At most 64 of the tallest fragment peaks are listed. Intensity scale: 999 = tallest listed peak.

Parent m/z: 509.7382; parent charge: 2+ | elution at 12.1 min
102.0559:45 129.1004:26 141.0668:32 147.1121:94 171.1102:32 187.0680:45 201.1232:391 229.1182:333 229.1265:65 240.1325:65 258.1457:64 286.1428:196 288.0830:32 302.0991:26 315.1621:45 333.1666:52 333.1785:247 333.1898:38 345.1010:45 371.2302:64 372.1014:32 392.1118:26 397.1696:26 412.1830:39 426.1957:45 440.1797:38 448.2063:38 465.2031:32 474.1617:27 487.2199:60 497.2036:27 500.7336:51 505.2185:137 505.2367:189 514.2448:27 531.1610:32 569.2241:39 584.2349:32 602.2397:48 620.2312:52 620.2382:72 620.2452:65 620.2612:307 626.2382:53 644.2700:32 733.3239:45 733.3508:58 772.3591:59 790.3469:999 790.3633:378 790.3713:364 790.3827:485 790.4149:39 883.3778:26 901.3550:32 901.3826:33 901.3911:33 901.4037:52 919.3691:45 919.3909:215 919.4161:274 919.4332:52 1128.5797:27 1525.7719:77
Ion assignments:
147.1121 → y1+
333.1785 → y3+
448.2063 → y4+
505.2185 → y5+
620.2452 → y6+
733.3239 → y7+
790.3633 → y8+
919.3909 → y9+
229.1182 → b2+
286.1428 → b3+
514.2448 → b5+
129.1004 → y1-H2O+
315.1621 → y3-H2O+
487.2199 → y5-H2O+
602.2397 → y6-H2O+
772.3591 → y8-H2O+
901.3911 → y9-H2O+
201.1232 → a2+
258.1457 → a3+
500.7336 → precursor-H2O++
288.0830 → int(DGD)
302.0991 → int(DGE)
345.1010 → int(DGDG)
102.0559 → E immonium
Putative peptide: VEGLDGDGEK (99%)
Modified residues: none
Chemical formula: C41H67N11O19
Calculated monoisotopic mass: 1017.4615 Da
Mass error: +0.4 ppm
Matched intensity: 40%
Bond coverage: 8 of 9
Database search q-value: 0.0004
Protein: Alpha-2-macroglobulin receptor-associated protein (Lrpap1, Q99068)
Protein positions: 101-110
Observed mass: 1017.462 Da
Order taken from the database: G8-E9

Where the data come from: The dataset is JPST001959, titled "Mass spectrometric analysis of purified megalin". Sample: Rattus rattus. Purified rat megalin preparation analysed by LC-MS/MS on a TripleTOF 5600. Sample conditions: extract: purified megalin with co-purified proteins. The protease here was trypsin. The data come from TripleTOF 5600.